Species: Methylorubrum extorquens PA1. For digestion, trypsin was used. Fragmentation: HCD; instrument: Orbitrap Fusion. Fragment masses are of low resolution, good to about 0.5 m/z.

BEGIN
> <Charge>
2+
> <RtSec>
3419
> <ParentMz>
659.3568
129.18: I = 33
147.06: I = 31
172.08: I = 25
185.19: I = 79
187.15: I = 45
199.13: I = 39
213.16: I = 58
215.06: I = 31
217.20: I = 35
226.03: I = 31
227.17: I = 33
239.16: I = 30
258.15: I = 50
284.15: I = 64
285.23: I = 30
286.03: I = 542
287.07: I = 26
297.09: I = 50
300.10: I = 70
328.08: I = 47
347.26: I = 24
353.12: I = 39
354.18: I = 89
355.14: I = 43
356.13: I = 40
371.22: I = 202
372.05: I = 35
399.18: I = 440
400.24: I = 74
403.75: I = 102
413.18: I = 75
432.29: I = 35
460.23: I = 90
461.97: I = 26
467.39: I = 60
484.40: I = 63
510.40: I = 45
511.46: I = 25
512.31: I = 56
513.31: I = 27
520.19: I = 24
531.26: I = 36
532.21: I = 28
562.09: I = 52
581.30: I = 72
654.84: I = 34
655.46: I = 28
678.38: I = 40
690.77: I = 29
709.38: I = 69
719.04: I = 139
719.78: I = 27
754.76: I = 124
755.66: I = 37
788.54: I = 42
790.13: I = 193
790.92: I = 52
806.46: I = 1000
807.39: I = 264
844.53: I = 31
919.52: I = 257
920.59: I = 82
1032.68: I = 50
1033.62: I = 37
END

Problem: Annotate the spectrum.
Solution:
147.06 → y1 +K
347.26 → y3 +AE
510.40 → y4 +Y
581.30 → y5 +A
709.38 → y7 +GA
806.46 → y8 +P
403.75 → y8++
919.52 → y9 +L
460.23 → y9++
1032.68 → y10 +I
187.15 → b2 +AD
286.03 → b3 +V
399.18 → b4 +I
512.31 → b5 +L
129.18 → y1-H2O
371.22 → a4
484.40 → a5
400.24 → b4 13C
807.39 → y8 13C
920.59 → y9 13C
1033.62 → y10 13C

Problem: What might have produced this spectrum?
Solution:
1. ADVILPGAAYAEK, high, 99%

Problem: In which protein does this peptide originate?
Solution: NADH-quinone oxidoreductase (KEC54_06145, A0AAX3WHX7), residues 549 to 561; it is shared, with other genes numbering 1.

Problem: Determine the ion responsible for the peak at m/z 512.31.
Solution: It is b5 at m/z 512.31: the first 5 residues (ADVIL), charge 1+.

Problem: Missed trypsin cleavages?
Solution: No.